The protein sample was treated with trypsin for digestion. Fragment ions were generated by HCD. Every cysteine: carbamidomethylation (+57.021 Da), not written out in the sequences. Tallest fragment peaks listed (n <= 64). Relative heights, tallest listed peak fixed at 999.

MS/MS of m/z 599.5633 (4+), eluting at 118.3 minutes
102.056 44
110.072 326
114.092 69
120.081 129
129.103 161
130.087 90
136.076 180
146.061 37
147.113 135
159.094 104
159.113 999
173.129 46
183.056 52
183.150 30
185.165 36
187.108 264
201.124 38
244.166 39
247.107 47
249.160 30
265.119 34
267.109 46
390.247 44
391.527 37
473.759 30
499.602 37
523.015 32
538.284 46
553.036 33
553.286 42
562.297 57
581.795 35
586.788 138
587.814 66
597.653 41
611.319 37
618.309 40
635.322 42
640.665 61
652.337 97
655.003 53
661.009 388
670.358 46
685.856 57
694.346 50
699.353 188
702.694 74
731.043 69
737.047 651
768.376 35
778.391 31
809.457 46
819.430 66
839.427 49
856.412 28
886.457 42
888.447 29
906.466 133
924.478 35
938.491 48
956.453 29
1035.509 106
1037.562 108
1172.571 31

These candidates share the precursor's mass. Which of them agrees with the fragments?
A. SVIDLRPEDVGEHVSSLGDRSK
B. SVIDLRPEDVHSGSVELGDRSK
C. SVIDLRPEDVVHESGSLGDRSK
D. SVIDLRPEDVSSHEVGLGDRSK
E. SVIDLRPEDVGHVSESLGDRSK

C - SVIDLRPEDVVHESGSLGDRSK. How many b and y ions match? 9 for A, 9 for B, 15 for C, 9 for D and 9 for E.

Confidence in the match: 99%
Annotated peaks: 102.056 (Imm-E), 110.072 (Imm-H), 129.103 (y1-H2O), 130.087 (y1-NH3), 147.113 (y1), 159.113 (a2), 173.129 (int. SL-CO), 187.108 (b2), 201.124 (int. SL), 267.109 (int. HE), 390.247 (y3), 391.527 (y11(3+)), 553.036 (y20(4+)), 553.286 (y20(4+) M+1), 562.297 (y5), 586.788 (y11(2+)), 661.009 (y18(3+)), 685.856 (y13(2+)), 699.353 (y19(3+)), 737.047 (y20(3+)), 819.430 (y8), 856.412 (y16(2+)), 888.447 (y9-H2O), 906.466 (y9), 1035.509 (y10), 1172.571 (y11)